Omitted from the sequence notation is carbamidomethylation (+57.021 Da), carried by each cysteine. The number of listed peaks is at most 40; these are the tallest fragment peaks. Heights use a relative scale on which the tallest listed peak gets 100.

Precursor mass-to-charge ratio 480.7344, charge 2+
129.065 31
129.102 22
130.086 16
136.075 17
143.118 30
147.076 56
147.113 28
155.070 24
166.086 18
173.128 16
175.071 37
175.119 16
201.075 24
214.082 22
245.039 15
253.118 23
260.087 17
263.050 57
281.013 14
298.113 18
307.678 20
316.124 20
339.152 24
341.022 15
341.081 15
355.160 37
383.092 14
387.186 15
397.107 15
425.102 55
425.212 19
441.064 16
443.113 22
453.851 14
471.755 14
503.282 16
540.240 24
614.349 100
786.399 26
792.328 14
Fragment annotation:
* 147.113 = y(1)+
* 614.349 = y(5)+
* 307.678 = y(5)++
* 786.399 = y(7)+
* 175.071 = b(2)+
* 129.102 = y(1)-H2O+
* 130.086 = y(1)-NH3+
* 214.082 = b(3)-H2O+
* 147.076 = a(2)+
* 260.087 = int. SGD
* 355.160 = int. PEQ
What it could be:
* SSGDPEQIK, probability 90%
Molecular formula: C39H65N11O17; Calculated mass: 959.4560 Da; Mass error: -1.8 ppm; Order not shown by the fragments: G3-D4, P5-I8

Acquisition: The sample analysed here came from Homo sapiens. Conditions of this sample: strain: hTERT ipn02.3 2lambda Schwann cell line; material: cultured Schwann cells; genotype: NF2 knockout; clone: NF2 knockout clone 3; medium: DMEM with 10% fetal bovine serum; extract: multiplexed kinase inhibitor bead (MIB) enrichment. The protease used was trypsin. Measured on Q Exactive HF (HCD).